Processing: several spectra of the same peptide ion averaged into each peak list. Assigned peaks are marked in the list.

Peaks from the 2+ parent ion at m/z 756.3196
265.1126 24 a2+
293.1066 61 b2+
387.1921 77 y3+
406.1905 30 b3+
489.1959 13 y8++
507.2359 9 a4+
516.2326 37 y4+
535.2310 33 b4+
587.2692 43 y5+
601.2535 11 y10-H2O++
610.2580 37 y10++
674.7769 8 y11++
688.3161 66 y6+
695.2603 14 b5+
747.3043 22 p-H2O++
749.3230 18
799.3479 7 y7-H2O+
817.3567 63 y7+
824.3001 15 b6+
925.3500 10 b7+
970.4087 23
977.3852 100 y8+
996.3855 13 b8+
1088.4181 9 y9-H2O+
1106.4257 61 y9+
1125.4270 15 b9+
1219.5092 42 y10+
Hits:
1. YELEC(cam)ETAEPDR: 0.99
Modifications: carbamidomethylation on C5
Monoisotopic mass: 1510.6246 Da
Backbone bonds with an ion: 9 of 11
Order not shown by the fragments: P10-R12

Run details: The biological source of the sample is Zea mays. MS2 fragmentation method: CID.